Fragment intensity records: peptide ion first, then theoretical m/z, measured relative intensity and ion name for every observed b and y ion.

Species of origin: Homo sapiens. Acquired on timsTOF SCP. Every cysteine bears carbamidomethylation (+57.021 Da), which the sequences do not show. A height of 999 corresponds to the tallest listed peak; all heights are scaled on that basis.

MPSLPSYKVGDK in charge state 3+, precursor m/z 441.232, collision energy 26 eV
262.140: 359 [y2]
316.133: 944 [b3]
355.198: 476 [y6++]
398.714: 898 [y7++]
418.230: 819 [y4]
447.240: 757 [y8++]
503.782: 999 [y9++]
546.325: 414 [y5]
547.298: 172 [y10++]
595.824: 843 [y11++]
613.301: 905 [b6]
709.388: 562 [y6]
796.420: 546 [y7]
893.473: 734 [y8]
1006.557: 539 [y9]
1093.589: 148 [y10]

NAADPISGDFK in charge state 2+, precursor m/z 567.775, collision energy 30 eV
294.181: 854 [y2]
372.151: 821 [b4]
409.208: 145 [y3]
466.230: 340 [y4]
469.204: 199 [b5]
553.262: 608 [y5]
582.288: 181 [b6]
666.346: 261 [y6]
726.342: 329 [b8]
763.398: 999 [y7]
878.425: 337 [y8]
949.463: 739 [y9]
1020.500: 282 [y10]

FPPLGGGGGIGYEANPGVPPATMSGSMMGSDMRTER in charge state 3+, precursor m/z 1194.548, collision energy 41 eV
455.265: 793 [b4]
569.308: 433 [b6]
626.330: 313 [b7]
740.373: 246 [b9]
788.323: 420 [y14++]
838.847: 999 [y15++]
853.457: 320 [b10]
971.418: 546 [y18++]
1387.664: 426 [b15]

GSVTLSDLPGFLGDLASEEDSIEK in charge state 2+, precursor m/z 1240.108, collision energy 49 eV
389.239: 999 [y3]
660.320: 591 [b7]
720.341: 846 [y6]
773.404: 683 [b8]
1007.453: 795 [y9]
1292.585: 469 [y12]

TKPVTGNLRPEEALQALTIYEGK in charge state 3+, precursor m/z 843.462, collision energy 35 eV
230.150: 942 [b2]
327.203: 838 [b3]
426.271: 588 [b4]
496.240: 604 [y4]
527.319: 758 [b5]
584.340: 693 [b6]
697.375: 781 [b13++]
710.372: 483 [y6]
823.456: 443 [y7]
859.460: 741 [y15++]
894.493: 822 [y8]
1001.534: 483 [y18++]
1022.552: 660 [y9]
1052.058: 500 [y19++]
1150.118: 999 [y21++]

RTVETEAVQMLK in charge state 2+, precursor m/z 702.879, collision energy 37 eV
391.237: 644 [y3]
486.267: 900 [b4]
519.296: 726 [y4]
587.315: 446 [b5]
618.364: 272 [y5]
689.401: 561 [y6]
716.357: 702 [b6]
787.394: 999 [b7]
886.463: 272 [b8]
1014.521: 297 [b9]
1145.562: 677 [b10]

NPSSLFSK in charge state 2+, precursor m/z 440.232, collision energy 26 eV
212.103: 157 [b2]
234.145: 426 [y2]
299.135: 199 [b3]
381.213: 999 [y3]
386.167: 187 [b4]
494.297: 489 [y4]
499.251: 157 [b5]
581.329: 466 [y5]
646.320: 66 [b6]
668.361: 653 [y6]
733.352: 136 [b7]
765.414: 323 [y7]

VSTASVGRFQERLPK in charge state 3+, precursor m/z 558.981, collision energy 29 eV
288.155: 238 [b3]
446.225: 353 [b5]
513.351: 469 [y4]
565.825: 408 [y9++]
615.359: 422 [y10++]
642.393: 242 [y5]
658.875: 642 [y11++]
694.394: 999 [y12++]
744.918: 804 [y13++]
764.915: 278 [b14++]
770.452: 317 [y6]
788.434: 898 [y14++]
917.520: 159 [y7]

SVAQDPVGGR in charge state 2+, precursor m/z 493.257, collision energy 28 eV
388.230: 810 [y4]
485.283: 999 [y5]
501.230: 318 [b5]
600.310: 613 [y6]
728.369: 984 [y7]
754.373: 734 [b8]
811.394: 484 [b9]

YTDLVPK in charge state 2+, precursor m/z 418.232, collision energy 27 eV
244.166: 731 [y2]
343.234: 585 [y3]
380.145: 317 [b3]
456.318: 447 [y4]
493.229: 390 [b4]
571.345: 942 [y5]
672.393: 999 [y6]

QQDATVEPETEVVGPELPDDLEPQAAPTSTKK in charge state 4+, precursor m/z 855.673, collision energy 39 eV
376.255: 225 [y3]
443.188: 543 [b4]
514.790: 999 [y10++]
544.236: 437 [b5]
564.335: 549 [y5]
643.305: 406 [b6]
661.388: 312 [y6]
732.425: 587 [y7]
772.347: 512 [b7]
799.407: 412 [y15++]
803.462: 568 [y8]
855.949: 431 [y16++]
968.997: 593 [y18++]
997.508: 768 [y19++]
998.443: 580 [b9]
1028.573: 549 [y10]
1047.042: 387 [y20++]
1161.097: 493 [y22++]
1228.533: 181 [b11]

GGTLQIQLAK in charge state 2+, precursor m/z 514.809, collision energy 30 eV
329.182: 180 [b4]
331.234: 345 [y3]
457.241: 66 [b5]
459.293: 345 [y4]
572.377: 999 [y5]
700.435: 152 [y6]
811.467: 193 [b8]
813.519: 215 [y7]

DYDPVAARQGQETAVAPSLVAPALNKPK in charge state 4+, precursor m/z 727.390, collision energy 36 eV
279.098: 521 [b2]
384.242: 914 [y7++]
394.124: 640 [b3]
486.303: 675 [y4]
590.246: 401 [b5]
599.388: 179 [y5]
617.880: 999 [y12++]
670.425: 563 [y6]
738.451: 248 [y15++]
767.477: 649 [y7]
801.381: 837 [b15++]
838.515: 623 [y8]
888.421: 324 [b8]
937.583: 401 [y9]

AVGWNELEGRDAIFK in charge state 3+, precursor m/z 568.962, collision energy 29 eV
294.181: 484 [y2]
403.730: 564 [y7++]
407.265: 343 [y3]
478.302: 305 [y4]
524.793: 831 [y9++]
589.314: 465 [y10++]
593.329: 301 [y5]
646.336: 408 [y11++]
649.810: 461 [b12++]
739.375: 568 [y12++]
767.886: 999 [y13++]
770.383: 431 [b7]
806.452: 351 [y7]
899.426: 297 [b8]
935.495: 225 [y8]
1048.579: 301 [y9]